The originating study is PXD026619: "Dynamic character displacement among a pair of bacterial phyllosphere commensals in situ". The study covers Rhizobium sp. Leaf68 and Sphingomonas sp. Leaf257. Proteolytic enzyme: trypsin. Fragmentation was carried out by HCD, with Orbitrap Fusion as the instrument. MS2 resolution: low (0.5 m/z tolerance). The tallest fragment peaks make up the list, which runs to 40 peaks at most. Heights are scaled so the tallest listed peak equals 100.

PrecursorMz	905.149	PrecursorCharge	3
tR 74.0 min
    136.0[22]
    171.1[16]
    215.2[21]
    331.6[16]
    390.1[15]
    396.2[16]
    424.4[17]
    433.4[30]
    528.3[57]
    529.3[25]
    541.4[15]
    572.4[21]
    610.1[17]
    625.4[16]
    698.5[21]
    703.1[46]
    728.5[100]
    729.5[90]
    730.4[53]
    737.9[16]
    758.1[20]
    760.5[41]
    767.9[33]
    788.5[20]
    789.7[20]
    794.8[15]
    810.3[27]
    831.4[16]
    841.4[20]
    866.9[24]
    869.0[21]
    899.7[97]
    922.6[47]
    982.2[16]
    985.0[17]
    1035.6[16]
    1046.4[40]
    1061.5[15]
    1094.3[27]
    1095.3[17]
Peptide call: ELGLDPEKVNVN(deam)GGAIALGHPIGASGAR
Estimated confidence: 85%
Molecular formula: C117H193N35O39; Intensity explained: 42%; Cleavages seen: 12 of 27; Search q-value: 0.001
Annotation:
    136.0[22] <unassigned>
    171.1[16] <unassigned>
    215.2[21] <a2>
    331.6[16] <unassigned>
    390.1[15] <y4>
    396.2[16] <unassigned>
    424.4[17] <unassigned>
    433.4[30] <y9 2+>
    528.3[57] <b5>
    529.3[25] <b5 isotope>
    541.4[15] <unassigned>
    572.4[21] <unassigned>
    610.1[17] <unassigned>
    625.4[16] <b6>
    698.5[21] <unassigned>
    703.1[46] <y16 2+>
    728.5[100] <y8>
    729.5[90] <unassigned>
    730.4[53] <unassigned>
    737.9[16] <unassigned>
    758.1[20] <unassigned>
    760.5[41] <y17 2+>
    767.9[33] <y24 3+>
    788.5[20] <unassigned>
    789.7[20] <unassigned>
    794.8[15] <unassigned>
    810.3[27] <y18 2+>
    831.4[16] <unassigned>
    841.4[20] <unassigned>
    866.9[24] <y19 2+>
    869.0[21] <unassigned>
    899.7[97] <unassigned>
    922.6[47] <y10>
    982.2[16] <unassigned>
    985.0[17] <unassigned>
    1035.6[16] <y11>
    1046.4[40] <unassigned>
    1061.5[15] <unassigned>
    1094.3[27] <unassigned>
    1095.3[17] <unassigned>